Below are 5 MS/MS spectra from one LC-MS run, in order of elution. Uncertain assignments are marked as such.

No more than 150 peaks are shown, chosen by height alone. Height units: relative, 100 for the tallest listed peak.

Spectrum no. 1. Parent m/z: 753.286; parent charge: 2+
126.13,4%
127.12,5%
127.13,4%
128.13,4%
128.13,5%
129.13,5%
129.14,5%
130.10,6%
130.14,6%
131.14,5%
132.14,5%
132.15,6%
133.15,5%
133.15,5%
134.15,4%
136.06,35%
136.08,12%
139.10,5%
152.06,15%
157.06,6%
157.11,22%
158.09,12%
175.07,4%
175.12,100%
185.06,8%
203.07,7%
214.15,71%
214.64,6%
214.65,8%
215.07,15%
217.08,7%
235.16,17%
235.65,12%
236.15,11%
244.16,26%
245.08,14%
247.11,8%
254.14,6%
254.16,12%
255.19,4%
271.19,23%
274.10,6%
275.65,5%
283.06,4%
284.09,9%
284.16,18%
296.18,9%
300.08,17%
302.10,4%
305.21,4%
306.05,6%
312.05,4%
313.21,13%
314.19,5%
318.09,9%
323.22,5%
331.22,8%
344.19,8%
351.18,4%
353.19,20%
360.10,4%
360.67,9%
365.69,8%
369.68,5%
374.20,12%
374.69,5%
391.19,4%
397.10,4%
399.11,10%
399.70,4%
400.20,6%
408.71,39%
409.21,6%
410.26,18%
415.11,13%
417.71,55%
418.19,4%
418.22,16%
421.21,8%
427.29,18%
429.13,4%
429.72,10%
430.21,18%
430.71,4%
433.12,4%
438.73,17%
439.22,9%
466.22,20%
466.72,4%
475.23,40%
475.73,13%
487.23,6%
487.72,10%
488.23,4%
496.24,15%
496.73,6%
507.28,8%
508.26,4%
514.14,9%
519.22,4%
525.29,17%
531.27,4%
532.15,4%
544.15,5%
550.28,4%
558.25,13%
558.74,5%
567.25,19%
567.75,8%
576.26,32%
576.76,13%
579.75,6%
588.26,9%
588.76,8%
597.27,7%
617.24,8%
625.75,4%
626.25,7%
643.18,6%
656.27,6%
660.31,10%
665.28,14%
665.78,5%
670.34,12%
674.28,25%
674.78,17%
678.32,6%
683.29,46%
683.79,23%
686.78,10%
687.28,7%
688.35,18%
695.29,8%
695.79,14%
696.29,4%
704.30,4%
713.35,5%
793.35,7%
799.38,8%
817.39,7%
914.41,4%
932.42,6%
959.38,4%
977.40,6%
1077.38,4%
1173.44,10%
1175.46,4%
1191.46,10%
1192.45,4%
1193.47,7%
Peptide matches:
  [+42.0106]-GDS[+79.9663]DDEYDRRR 90%
  [+42.0106]-GDSDDEY[+79.9663]DRRR 10%
Localization is not certain.
Annotation, assuming the first: 175.12 [y1]; 157.11 [y1-H2O]; 438.73 [y6-H2O^2]; 496.24 [y7-H2O^2]; 215.07 [b2]; 313.21 [y2-H2O]; 136.08 [Imm-Y]; 374.20 [y5-H2O^2]; 158.09 [y1-NH3]; 399.11 [b4-H3PO4]; 439.22 [y6-NH3^2]; 514.14 [b5-H3PO4]; 284.09 [b3-H3PO4]; 331.22 [y2]; 617.24 [b10-H3PO4^2]; 597.27 [y9-H3PO4^2]; 130.14 [tag reporter]; 496.73 [y7-NH3^2]; 132.15 [tag reporter]; 643.18 [b6-H3PO4]; 128.13 [tag reporter]; 127.12 [tag reporter]; 131.14 [tag reporter]; 129.13 [tag reporter]; 133.15 [tag reporter]; 132.14 [tag reporter]; 374.69 [y5-NH3^2]; 133.15 [tag reporter]; 314.19 [y2-NH3]; 129.14 [tag reporter]; 128.13 [tag reporter]; 126.13 [tag reporter]; 127.13 [tag reporter]; 134.15 [tag reporter]; 704.30 [precursor-H3PO4^2]; 1077.38 [b9-H3PO4]

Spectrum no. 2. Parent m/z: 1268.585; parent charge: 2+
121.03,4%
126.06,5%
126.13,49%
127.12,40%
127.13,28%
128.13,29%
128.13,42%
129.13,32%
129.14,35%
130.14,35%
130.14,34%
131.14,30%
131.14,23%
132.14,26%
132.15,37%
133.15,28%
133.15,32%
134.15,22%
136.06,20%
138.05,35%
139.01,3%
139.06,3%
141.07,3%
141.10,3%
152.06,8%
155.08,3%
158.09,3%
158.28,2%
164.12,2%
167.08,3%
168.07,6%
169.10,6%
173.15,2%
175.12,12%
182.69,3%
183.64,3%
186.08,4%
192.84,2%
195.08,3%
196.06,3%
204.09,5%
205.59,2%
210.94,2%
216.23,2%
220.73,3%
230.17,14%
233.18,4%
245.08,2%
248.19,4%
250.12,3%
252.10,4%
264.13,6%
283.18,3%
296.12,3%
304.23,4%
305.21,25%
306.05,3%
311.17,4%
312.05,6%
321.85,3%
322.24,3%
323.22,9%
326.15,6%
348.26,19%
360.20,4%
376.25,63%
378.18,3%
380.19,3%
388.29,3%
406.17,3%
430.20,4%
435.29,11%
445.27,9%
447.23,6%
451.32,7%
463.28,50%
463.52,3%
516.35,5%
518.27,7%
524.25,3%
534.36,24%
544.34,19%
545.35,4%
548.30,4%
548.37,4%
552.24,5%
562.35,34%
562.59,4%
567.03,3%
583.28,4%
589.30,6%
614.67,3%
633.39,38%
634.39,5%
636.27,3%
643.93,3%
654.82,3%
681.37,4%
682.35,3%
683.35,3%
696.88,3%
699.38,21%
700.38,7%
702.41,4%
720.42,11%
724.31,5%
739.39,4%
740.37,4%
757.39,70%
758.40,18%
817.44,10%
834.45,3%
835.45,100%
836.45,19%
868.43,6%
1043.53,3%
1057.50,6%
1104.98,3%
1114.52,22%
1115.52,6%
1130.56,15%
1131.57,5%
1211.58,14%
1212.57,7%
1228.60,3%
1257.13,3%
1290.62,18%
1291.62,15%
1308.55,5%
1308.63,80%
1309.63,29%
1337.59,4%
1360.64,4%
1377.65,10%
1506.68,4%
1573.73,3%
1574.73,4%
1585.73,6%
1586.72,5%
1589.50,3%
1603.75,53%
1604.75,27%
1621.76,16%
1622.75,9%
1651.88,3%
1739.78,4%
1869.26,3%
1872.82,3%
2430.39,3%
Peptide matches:
  [+304.2071]-ASVASDPES[+79.9663]PPGGNEPAAASGQR 99%
Annotation: 835.45 [b6]; 1308.63 [y14]; 757.39 [y8]; 376.25 [b1]; 1603.75 [y17-H3PO4]; 463.28 [b2]; 126.13 [tag reporter]; 128.13 [tag reporter]; 127.12 [tag reporter]; 633.39 [b4]; 132.15 [tag reporter]; 130.14 [tag reporter]; 129.14 [tag reporter]; 562.35 [b3]; 130.14 [tag reporter]; 129.13 [tag reporter]; 133.15 [tag reporter]; 131.14 [tag reporter]; 128.13 [tag reporter]; 1309.63 [y14 isotope]; 133.15 [tag reporter]; 127.13 [tag reporter]; 1604.75 [y17-H3PO4 isotope]; 132.14 [tag reporter]; 305.21 [cleaved tag]; 534.36 [a3]; 131.14 [tag reporter]; 1114.52 [y12]; 134.15 [tag reporter]; 836.45 [b6 isotope]; 348.26 [a1]; 544.34 [b3-H2O]; 1290.62 [y14-H2O]; 758.40 [y8 isotope]; 1130.56 [b9-H3PO4]; 1291.62 [y14-H2O isotope]; 1211.58 [y13]; 175.12 [y1]; 720.42 [b5]; 435.29 [a2]; 1377.65 [y15-H3PO4]; 817.44 [b6-H2O]; 445.27 [b2-H2O]; 1212.57 [y13 isotope]; 518.27 [y5]; 169.10 [PA internal]; 1057.50 [y11]; 447.23 [y4]; 326.15 [PGGN internal]; 589.30 [y6]; 1115.52 [y12 isotope]; 868.43 [y9-H2O]; 552.24 [PPGGNE internal]; 634.39 [b4 isotope]; 1131.57 [b9-H3PO4 isotope]; 740.37 [y8-NH3]; 739.39 [y8-H2O]; 360.20 [y3]; 311.17 [PAAA internal]; 545.35 [b3-H2O isotope]; 1506.68 [y16-H3PO4]; 430.20 [y4-NH3]; 702.41 [b5-H2O]; 1043.53 [b8-H2O]; 158.09 [y1-NH3]; 155.08 [PG internal]; 654.82 [y14^2]; 141.10 [PA-CO internal]

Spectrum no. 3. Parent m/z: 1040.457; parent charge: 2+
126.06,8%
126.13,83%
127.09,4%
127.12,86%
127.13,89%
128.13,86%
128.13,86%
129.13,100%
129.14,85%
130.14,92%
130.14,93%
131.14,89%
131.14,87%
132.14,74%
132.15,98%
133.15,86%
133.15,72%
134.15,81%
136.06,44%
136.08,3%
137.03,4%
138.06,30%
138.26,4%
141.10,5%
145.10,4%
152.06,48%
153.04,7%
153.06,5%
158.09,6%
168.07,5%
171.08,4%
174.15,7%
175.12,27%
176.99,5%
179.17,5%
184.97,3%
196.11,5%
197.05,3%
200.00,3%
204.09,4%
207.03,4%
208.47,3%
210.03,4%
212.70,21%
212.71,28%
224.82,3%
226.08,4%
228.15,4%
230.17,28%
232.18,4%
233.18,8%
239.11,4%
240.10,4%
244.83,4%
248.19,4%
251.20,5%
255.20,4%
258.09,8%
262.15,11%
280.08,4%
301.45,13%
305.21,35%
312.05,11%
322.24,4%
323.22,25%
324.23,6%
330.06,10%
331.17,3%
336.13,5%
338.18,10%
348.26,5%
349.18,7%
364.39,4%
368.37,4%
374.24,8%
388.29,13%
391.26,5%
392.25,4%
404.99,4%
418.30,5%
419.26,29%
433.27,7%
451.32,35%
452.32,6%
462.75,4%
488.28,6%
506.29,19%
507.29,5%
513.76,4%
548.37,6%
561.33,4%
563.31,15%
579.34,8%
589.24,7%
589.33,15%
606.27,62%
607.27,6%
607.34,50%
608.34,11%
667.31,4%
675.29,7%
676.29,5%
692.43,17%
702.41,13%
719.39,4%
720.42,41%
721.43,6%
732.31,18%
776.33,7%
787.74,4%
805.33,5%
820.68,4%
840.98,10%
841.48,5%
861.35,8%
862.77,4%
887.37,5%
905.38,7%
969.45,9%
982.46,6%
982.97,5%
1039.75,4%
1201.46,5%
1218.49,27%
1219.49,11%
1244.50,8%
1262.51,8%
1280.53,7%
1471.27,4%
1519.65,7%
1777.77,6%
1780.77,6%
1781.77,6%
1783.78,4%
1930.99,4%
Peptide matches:
  [+304.2071]-NSTLPMEETS[+79.9663]PC[+57.0215]SSR 95%
Annotation: 129.13 [tag reporter]; 132.15 [tag reporter]; 130.14 [tag reporter]; 130.14 [tag reporter]; 127.13 [tag reporter]; 131.14 [tag reporter]; 131.14 [tag reporter]; 128.13 [tag reporter]; 127.12 [tag reporter]; 128.13 [tag reporter]; 133.15 [tag reporter]; 129.14 [tag reporter]; 126.13 [tag reporter]; 134.15 [tag reporter]; 132.14 [tag reporter]; 133.15 [tag reporter]; 606.27 [y5]; 607.34 [b3]; 720.42 [b4]; 305.21 [cleaved tag]; 419.26 [b1]; 175.12 [y1]; 506.29 [b2]; 692.43 [a4]; 589.33 [b3-H2O]; 702.41 [b4-H2O]; 608.34 [b3 isotope]; 262.15 [y2]; 1262.51 [y11-H3PO4]; 579.34 [a3]; 675.29 [y6-H3PO4]; 349.18 [y3]; 589.24 [y5-NH3]; 776.33 [y7-H3PO4]; 905.38 [y8-H3PO4]; 607.27 [y5 isotope]; 721.43 [b4 isotope]; 158.09 [y1-NH3]; 488.28 [b2-H2O]; 391.26 [a1]; 507.29 [b2 isotope]; 676.29 [y6-H3PO4 isotope]; 331.17 [y3-H2O]

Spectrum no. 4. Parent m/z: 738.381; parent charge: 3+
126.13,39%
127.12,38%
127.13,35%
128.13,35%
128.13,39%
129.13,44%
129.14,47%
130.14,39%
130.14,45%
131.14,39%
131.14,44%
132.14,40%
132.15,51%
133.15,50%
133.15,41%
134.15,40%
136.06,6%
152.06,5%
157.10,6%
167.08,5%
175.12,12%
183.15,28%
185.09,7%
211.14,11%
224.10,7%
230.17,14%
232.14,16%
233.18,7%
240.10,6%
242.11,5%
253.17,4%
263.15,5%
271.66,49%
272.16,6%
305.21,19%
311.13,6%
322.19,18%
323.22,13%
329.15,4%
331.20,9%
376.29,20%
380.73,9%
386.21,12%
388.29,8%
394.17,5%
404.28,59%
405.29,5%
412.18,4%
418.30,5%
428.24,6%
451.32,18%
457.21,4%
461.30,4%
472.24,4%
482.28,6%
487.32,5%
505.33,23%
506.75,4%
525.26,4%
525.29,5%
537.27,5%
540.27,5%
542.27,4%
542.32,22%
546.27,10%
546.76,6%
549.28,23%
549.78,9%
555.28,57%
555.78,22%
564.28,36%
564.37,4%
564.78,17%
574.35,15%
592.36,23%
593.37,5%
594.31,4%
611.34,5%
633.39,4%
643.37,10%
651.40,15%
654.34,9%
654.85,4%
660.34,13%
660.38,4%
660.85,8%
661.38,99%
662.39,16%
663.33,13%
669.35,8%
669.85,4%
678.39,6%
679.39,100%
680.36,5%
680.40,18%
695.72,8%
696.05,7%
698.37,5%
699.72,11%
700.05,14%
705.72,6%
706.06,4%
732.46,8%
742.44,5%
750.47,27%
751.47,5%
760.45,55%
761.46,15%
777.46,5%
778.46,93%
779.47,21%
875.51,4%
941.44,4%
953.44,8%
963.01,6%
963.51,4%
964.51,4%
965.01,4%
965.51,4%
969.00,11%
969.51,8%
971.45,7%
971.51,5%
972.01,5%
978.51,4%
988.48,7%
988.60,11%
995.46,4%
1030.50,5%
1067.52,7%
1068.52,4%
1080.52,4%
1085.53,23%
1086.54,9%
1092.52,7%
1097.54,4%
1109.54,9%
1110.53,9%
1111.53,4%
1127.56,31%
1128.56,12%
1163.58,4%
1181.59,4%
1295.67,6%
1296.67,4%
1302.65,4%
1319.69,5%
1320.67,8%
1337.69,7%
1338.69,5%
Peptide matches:
  [+304.2071]-VTSSVPLPSGGTSSPS[+79.9663]RGR 35%
  [+304.2071]-VTSSVPLPSGGTSS[+79.9663]PSRGR 30%
  [+304.2071]-VTSSVPLPSGGTS[+79.9663]SPSRGR 15%
  [+304.2071]-VTSSVPLPSGGT[+79.9663]SSPSRGR 10%
Localization is not certain.
Annotation, assuming the first: 679.39 [b4]; 661.38 [b4-H2O]; 778.46 [b5]; 404.28 [b1]; 760.45 [b5-H2O]; 132.15 [tag reporter]; 133.15 [tag reporter]; 129.14 [tag reporter]; 130.14 [tag reporter]; 129.13 [tag reporter]; 131.14 [tag reporter]; 133.15 [tag reporter]; 132.14 [tag reporter]; 134.15 [tag reporter]; 131.14 [tag reporter]; 130.14 [tag reporter]; 128.13 [tag reporter]; 126.13 [tag reporter]; 127.12 [tag reporter]; 564.28 [y12-H3PO4^2]; 127.13 [tag reporter]; 128.13 [tag reporter]; 1127.56 [y12-H3PO4]; 183.15 [PL-CO internal]; 750.47 [a5]; 592.36 [b3]; 505.33 [b2]; 779.47 [b5 isotope]; 376.29 [a1]; 305.21 [cleaved tag]; 680.40 [b4 isotope]; 564.78 [y12-H3PO4^2 isotope]; 232.14 [y2]; 662.39 [b4-H2O isotope]; 574.35 [b3-H2O]; 761.46 [b5-H2O isotope]; 651.40 [a4]; 1128.56 [y12-H3PO4 isotope]; 175.12 [y1]; 211.14 [PL internal]; 988.60 [b7]; 669.35 [y14-H3PO4^2]; 185.09 [PS internal]; 1337.69 [y14-H3PO4]; 224.10 [PSG-H2O internal]; 157.10 [PS-CO internal]; 705.72 [precursor-H3PO4^3]; 751.47 [a5 isotope]; 405.29 [b1 isotope]; 1030.50 [y11-H3PO4]; 593.37 [b3 isotope]; 167.08 [PS-H2O internal]; 242.11 [PSG internal]; 1338.69 [y14-H3PO4 isotope]; 487.32 [b2-H2O]; 669.85 [y14-H3PO4^2 isotope]; 706.06 [precursor-H3PO4^3 isotope]; 875.51 [b6]; 564.37 [a3]; 472.24 [y10-H3PO4^2]

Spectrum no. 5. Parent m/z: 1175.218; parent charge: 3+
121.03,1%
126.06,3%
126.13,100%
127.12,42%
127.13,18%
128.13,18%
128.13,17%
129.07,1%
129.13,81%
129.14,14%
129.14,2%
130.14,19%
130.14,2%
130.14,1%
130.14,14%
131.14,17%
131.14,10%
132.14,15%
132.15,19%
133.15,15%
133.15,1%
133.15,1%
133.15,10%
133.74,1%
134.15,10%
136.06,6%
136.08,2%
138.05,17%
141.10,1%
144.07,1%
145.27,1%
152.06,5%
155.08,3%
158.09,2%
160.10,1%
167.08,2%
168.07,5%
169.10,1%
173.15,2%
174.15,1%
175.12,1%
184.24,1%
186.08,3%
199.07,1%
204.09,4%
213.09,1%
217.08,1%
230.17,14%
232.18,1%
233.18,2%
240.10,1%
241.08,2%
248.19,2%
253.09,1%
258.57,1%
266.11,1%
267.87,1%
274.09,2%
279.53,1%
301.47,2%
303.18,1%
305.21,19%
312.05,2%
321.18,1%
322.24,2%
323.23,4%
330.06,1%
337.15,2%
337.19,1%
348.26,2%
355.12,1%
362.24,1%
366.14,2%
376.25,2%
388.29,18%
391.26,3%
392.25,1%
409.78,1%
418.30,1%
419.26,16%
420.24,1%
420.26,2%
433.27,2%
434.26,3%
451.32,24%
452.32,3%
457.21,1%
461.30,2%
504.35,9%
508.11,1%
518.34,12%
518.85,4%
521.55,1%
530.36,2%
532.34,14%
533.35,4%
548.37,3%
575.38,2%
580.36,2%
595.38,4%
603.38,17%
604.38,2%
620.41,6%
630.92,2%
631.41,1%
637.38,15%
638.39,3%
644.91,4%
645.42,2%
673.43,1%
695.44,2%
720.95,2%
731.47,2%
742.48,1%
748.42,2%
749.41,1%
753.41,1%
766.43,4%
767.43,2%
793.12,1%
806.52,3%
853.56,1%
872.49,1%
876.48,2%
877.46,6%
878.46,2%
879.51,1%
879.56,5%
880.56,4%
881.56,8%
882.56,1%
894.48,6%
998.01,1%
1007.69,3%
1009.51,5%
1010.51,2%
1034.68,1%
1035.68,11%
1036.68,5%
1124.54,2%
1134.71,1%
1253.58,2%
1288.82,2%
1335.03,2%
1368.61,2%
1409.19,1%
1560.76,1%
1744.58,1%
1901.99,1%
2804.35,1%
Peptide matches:
  [+304.2071]-NLAK[+304.2071]PGVTS[+79.9663]TS[+79.9663]DSEDEDDQEGEK[+304.2071] 25%
  [+304.2071]-NLAK[+304.2071]PGVTS[+79.9663]TSDS[+79.9663]EDEDDQEGEK[+304.2071] 20%
  [+304.2071]-NLAK[+304.2071]PGVTS[+79.9663]T[+79.9663]SDSEDEDDQEGEK[+304.2071] 15%
  [+304.2071]-NLAK[+304.2071]PGVTSTS[+79.9663]DS[+79.9663]EDEDDQEGEK[+304.2071] 10%
  other 30%
Localization is not certain.
Annotation, assuming the first: 126.13 [tag reporter]; 129.13 [tag reporter]; 127.12 [tag reporter]; 451.32 [y1]; 130.14 [tag reporter]; 132.15 [tag reporter]; 305.21 [cleaved tag]; 127.13 [tag reporter]; 128.13 [tag reporter]; 603.38 [b3]; 131.14 [tag reporter]; 128.13 [tag reporter]; 419.26 [b1]; 133.15 [tag reporter]; 132.14 [tag reporter]; 637.38 [y3]; 129.14 [tag reporter]; 130.14 [tag reporter]; 532.34 [b2]; 518.34 [b4^2]; 1035.68 [b4]; 131.14 [tag reporter]; 133.15 [tag reporter]; 134.15 [tag reporter]; 504.35 [a2]; 877.46 [y5-NH3]; 894.48 [y5]; 1009.51 [y6]; 1036.68 [b4 isotope]; 644.91 [b7^2]; 518.85 [b4^2 isotope]; 766.43 [y4]; 595.38 [b6^2]; 533.35 [b2 isotope]; 452.32 [y1 isotope]; 155.08 [PG internal]; 1007.69 [a4]; 638.39 [y3 isotope]; 391.26 [a1]; 604.38 [b3 isotope]; 1010.51 [y6 isotope]; 645.42 [b7^2 isotope]; 1288.82 [b7]; 580.36 [y2]; 876.48 [y5-H2O]; 575.38 [a3]; 1124.54 [y7]; 748.42 [y4-H2O]; 530.36 [K[+304.2071]P internal]; 420.26 [b1 isotope]; 1253.58 [y8]; 1368.61 [y9]; 878.46 [y5-NH3 isotope]; 695.44 [b8^2]; 130.14 [tag reporter]; 129.14 [tag reporter]; 767.43 [y4 isotope]; 217.08 [SE internal]; 133.15 [tag reporter]; 199.07 [SE-H2O internal]; 133.15 [tag reporter]; 130.14 [tag reporter]

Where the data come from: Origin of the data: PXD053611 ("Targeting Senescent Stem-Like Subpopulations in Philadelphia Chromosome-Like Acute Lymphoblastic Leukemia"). Sampled organism(s): Mus musculus. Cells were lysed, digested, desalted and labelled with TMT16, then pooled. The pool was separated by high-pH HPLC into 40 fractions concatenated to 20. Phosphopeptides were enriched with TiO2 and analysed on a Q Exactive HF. Digested with trypsin. MS/MS on Q Exactive HF, fragmentation by HCD.